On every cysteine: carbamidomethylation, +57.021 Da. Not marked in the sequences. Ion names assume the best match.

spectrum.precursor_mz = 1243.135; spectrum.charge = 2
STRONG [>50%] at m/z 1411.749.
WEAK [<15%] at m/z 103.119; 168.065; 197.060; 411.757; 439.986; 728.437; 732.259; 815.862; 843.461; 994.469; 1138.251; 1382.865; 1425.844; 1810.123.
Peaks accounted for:
- 1411.749: y13
- 728.437: y7
- 732.259: b7-NH3
- 843.461: y8
ID: QSGVDDM(+15.99)VLLPQITEDAIAANLR (60%)
Precursor neutral mass: 2484.255 Da

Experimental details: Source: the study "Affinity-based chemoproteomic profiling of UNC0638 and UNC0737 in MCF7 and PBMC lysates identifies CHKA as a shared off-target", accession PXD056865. The sample was prepared from Homo sapiens. Sample conditions: strain: peripheral blood mononuclear cells; material: whole cell lysate; extract: affinity pull-down on immobilised UNC0965 (biotinylated UNC0638). Cleavage enzyme: trypsin. Recorded on Q Exactive. The peak lists were processed by MaxQuant, which moves fragments of known charge to their 1+ m/z.